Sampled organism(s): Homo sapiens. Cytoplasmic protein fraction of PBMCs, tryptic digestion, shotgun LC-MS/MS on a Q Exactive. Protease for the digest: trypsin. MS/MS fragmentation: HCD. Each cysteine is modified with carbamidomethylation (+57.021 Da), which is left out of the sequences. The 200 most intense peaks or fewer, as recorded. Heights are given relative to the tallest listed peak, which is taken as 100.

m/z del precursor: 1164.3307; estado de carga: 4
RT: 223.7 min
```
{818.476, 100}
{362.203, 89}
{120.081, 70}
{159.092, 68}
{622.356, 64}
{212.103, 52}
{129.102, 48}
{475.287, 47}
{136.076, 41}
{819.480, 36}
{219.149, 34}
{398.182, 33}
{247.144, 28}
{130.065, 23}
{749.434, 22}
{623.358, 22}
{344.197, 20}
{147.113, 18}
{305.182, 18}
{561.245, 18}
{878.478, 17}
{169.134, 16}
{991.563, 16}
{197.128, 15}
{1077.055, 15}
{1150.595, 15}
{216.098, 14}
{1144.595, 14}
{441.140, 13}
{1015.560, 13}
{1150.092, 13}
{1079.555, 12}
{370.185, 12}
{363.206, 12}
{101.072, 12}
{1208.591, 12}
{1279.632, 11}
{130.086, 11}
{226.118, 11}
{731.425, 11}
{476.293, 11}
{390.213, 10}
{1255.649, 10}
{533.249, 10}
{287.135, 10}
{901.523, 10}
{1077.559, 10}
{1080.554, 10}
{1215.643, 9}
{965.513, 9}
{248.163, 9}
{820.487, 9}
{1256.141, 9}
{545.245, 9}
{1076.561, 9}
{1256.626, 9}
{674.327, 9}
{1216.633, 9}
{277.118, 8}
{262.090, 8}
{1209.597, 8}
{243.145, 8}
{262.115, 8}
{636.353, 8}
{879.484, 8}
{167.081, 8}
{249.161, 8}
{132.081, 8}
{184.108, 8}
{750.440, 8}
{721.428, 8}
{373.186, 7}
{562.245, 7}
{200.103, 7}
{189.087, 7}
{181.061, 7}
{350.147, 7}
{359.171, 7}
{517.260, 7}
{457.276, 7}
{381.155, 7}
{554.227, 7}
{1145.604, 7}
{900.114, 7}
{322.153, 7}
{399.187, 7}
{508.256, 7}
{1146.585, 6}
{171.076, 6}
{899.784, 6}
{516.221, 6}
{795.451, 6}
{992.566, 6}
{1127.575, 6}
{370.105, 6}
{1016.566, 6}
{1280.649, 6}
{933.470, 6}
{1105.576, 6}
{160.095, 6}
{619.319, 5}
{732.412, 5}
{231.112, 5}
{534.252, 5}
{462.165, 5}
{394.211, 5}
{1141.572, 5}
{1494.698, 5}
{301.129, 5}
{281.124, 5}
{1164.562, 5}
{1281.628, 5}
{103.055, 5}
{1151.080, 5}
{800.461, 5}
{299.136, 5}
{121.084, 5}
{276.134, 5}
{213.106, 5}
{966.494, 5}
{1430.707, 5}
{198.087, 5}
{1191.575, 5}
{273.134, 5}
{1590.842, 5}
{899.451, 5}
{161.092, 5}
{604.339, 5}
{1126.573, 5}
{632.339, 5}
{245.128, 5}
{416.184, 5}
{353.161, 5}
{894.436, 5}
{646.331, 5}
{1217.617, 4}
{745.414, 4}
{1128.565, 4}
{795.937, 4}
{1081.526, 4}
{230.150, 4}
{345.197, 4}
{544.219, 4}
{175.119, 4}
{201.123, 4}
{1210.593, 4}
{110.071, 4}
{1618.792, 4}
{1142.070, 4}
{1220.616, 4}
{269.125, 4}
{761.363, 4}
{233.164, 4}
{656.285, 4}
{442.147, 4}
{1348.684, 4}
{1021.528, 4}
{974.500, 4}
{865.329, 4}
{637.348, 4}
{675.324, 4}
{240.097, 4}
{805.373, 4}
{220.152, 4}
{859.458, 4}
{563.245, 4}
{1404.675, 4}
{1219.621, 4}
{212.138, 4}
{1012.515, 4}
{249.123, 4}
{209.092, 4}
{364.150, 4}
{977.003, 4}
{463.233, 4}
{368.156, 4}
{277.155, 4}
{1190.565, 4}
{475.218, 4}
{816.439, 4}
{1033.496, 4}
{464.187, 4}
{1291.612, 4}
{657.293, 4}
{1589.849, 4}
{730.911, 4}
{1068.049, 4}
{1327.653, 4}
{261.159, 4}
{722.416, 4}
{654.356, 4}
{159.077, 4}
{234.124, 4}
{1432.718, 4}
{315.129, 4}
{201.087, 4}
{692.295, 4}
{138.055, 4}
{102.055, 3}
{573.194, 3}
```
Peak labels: 147.113 y1+, 248.163 y2+, 305.182 y3+, 362.203 y4+, 475.287 y5+, 622.356 y6+, 721.428 y7+, 818.476 y8+, 965.513 y9+, 1079.555 y10+, 1208.591 y11+, 1279.632 y12+, 247.144 b2+, 394.211 b3+, 508.256 b4+, 636.353 b5+, 749.434 b6+, 878.478 b7+, 991.563 b8+, 730.911 b12++, 977.003 b16++, 1076.561 b18++, 1150.092 b19++, 1255.649 b21++, 1348.684 b22++, 899.451 b22+++, 129.102 y1-H2O+, 130.086 y1-NH3+, 230.150 y2-H2O+, 344.197 y4-H2O+, 457.276 y5-H2O+, 604.339 y6-H2O+, 800.461 y8-H2O+, 1015.560 y10-CH4SO+, 1144.595 y11-CH4SO+, 1191.575 y11-NH3+, 1215.643 y12-CH4SO+, 619.319 b5-NH3+, 731.425 b6-H2O+, 732.412 b6-NH3+, 1068.049 b18-NH3++, 1141.572 b19-NH3++, 219.149 a2+, 159.077 internal SA, 161.092 internal ST-CO, 169.134 internal PV-CO, 171.076 internal ST-H2O, 184.108 internal PN-CO, 189.087 internal ST, 197.128 internal PV, 198.087 internal SQ-H2O, 200.103 internal AQ, 201.087 internal AE, 201.123 internal IS, 212.103 internal PN, 216.098 internal SQ, 233.164 internal FL-CO, 243.145 internal NK, 245.128 internal FP, 249.123 internal EF-CO, 249.161 internal YI-CO, 261.159 internal FL, 269.125 internal SAQ-H2O, 273.134 internal NW-CO, 276.134 internal QF, 277.118 internal EF, 277.155 internal YI, 287.135 internal SAQ, 301.129 internal NW, 315.129 internal AEN, 322.153 internal WY-CO, 350.147 internal WY, 359.171 internal FPN, 364.150 internal FES, 373.186 internal QFP, 390.213 internal FNK, 398.182 internal PNW, 462.165 internal AENM(ox), 463.233 internal WYI, 561.245 internal PNWY, 674.327 internal PNWYI, 761.363 internal PNWYIS, 101.072 immonium Q, 102.055 immonium E, 120.081 immonium F, 136.076 immonium Y, 159.092 immonium W, 121.084 immonium F isotope, 160.095 immonium W isotope, 213.106 internal PN isotope, 220.152 a2+ isotope, 345.197 y4-H2O+ isotope, 363.206 y4+ isotope, 399.187 internal PNW isotope, 476.293 y5+ isotope, 562.245 internal PNWY isotope, 563.245 internal PNWY 2nd isotope, 623.358 y6+ isotope, 750.440 b6+ isotope, 819.480 y8+ isotope, 820.487 y8+ 2nd isotope, 879.484 b7+ isotope, 899.784 b22+++ isotope, 900.114 b22+++ 2nd isotope, 992.566 b8+ isotope, 1016.566 y10-CH4SO+ isotope, 1077.055 b18++ isotope, 1077.559 b18++ 2nd isotope, 1080.554 y10+ isotope, 1142.070 b19-NH3++ isotope, 1145.604 y11-CH4SO+ isotope, 1150.595 b19++ isotope, 1209.597 y11+ isotope, 1210.593 y11+ 2nd isotope, 1256.141 b21++ isotope
Peptide: FVFNKIEINNKLEFESAQFPNWYISTSQAENM(ox)PVFLGGTK - confident
Monoisotopic mass: 4653.2890 Da; Share of listed intensity explained: 77%; Bond coverage: 25 of 39; Protein's organism: Homo sapiens; Neutral mass: 4653.294 Da